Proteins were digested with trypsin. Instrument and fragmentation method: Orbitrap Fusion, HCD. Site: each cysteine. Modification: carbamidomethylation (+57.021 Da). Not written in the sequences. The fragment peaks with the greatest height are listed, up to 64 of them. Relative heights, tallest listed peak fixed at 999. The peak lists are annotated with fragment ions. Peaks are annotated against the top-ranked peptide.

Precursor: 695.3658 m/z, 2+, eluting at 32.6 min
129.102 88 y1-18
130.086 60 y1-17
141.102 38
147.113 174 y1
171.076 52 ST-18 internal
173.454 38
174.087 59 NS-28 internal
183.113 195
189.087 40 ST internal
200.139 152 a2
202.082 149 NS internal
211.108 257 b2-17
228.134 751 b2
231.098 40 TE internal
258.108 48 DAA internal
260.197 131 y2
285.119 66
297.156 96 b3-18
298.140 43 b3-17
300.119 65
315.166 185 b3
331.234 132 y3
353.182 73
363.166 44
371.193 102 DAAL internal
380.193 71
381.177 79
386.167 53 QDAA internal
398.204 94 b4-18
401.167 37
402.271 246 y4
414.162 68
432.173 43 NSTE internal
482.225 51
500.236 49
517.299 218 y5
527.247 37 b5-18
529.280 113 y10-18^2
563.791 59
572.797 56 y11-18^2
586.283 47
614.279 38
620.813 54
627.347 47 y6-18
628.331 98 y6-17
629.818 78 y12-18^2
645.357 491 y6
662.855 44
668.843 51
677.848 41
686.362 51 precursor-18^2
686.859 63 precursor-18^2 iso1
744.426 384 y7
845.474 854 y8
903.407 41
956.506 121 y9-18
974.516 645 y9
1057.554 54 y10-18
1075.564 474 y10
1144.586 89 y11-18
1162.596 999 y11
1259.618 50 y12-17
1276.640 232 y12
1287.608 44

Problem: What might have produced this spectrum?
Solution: INSTETVQDAALK (99%)

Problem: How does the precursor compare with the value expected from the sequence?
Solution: Since the calculated m/z is 695.3646, the error works out to +1.7 ppm.

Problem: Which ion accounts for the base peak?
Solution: m/z 1162.596 is due to y11, that is, the last 11 residues (STETVQDAALK), charge 1+.

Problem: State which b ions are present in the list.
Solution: b2 and b3.